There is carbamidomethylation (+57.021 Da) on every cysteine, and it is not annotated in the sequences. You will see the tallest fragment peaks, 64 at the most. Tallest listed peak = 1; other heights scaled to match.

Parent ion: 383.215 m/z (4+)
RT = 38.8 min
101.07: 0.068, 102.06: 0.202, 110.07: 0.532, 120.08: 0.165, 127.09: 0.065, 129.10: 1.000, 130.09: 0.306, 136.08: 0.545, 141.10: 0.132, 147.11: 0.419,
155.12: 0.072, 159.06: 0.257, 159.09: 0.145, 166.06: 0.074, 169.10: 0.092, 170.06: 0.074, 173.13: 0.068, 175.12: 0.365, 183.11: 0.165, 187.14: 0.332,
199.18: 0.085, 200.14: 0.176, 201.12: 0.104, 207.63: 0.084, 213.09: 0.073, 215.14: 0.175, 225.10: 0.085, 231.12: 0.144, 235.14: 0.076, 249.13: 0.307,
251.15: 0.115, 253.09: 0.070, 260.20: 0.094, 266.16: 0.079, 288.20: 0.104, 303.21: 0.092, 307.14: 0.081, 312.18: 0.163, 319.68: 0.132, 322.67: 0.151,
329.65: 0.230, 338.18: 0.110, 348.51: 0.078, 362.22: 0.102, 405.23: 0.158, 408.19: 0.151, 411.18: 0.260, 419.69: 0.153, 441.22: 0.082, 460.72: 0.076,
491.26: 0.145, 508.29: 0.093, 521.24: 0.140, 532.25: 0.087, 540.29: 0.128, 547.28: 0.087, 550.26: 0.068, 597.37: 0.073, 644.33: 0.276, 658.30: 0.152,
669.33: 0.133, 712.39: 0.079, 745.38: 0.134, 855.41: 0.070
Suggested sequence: KHLEVNPDHSIIK (confidence 99%)
Molecular formula: C68H112N20O20 | Calculated mass: 1528.8362 Da | Matched intensity: 40% | Protein: Histidine kinase/HSP90-like ATPase domain-containing protein (DPMN_094843, A0A9D4L5F0) | Protein positions: 622-634 | Order not fixed by the main ion series: K1-H2, V5-N6, H9-S10
Peaks accounted for: imm E 102.06, imm H 110.07, b3+++ 127.09, y1-H2O+ 129.10, y1-NH3+ 130.09, y1+ 147.11, y3++ 187.14, b2-NH3+ 249.13, y2+ 260.20, b2+ 266.16, int HSI 338.18, b3-NH3+ 362.22, y7++ 405.23, b4-NH3+ 491.26, b4+ 508.29, int PDHSI 550.26, y5+ 597.37, y6+ 712.39
Another precursor seems to contribute: YKWEVEHR, 3+, precursor 382.86. Ions: y1+ 175.12, y2+ 312.18, y3+ 441.22, y4+ 540.29, y5+ 669.33, y6+ 855.41

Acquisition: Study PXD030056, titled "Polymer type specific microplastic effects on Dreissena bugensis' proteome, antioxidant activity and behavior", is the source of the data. The sample was taken from Dreissena rostriformis bugensis. The sample: material: digestive gland. Peptides were produced with trypsin as the protease. Data were collected on Q Exactive HF-X.